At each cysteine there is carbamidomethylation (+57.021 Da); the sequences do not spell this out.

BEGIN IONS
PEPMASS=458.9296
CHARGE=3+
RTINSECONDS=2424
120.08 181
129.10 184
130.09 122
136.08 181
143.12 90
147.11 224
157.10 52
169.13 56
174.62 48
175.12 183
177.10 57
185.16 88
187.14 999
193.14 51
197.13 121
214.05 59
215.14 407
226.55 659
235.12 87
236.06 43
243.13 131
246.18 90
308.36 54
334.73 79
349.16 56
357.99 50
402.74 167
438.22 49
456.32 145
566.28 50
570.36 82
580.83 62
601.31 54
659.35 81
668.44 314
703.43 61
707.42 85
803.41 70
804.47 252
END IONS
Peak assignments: 147.11 (y1 +K) | 246.18 (y2 +V) | 456.32 (y4 +PI) | 570.36 (y5 +N) | 707.42 (y6 +H) | 804.47 (y7 +P) | 402.74 (y7²⁺) | 580.83 (y10²⁺ +ELN) | 215.14 (b2 +TL) | 129.10 (y1-H2O) | 130.09 (y1-NH3) | 197.13 (b2-H2O) | 187.14 (a2) | 235.12 (int(PH)) | 243.13 (int(LE)) | 349.16 (int(NPH))
Suggested sequence: TLELNPHNPIVK
How sure: 99%
Other candidates: none close
Elemental formula: C62H103N17O18 | Theoretical neutral mass: 1373.7667 Da | Intensity explained: 55% | Bond coverage: 7 of 11 | Measured neutral mass: 1373.767 Da | Order taken from the database: T1-L2, E3-N5, P9-I10

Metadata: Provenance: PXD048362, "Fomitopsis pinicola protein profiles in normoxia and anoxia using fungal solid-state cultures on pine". The material is from Fomitopsis pinicola. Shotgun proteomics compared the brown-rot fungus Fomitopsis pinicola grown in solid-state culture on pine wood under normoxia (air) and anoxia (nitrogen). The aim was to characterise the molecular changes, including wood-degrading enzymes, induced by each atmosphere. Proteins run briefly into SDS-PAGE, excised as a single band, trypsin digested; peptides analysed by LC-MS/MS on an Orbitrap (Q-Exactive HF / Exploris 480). The protease here was trypsin. Mass spectrometer: Orbitrap Exploris 480.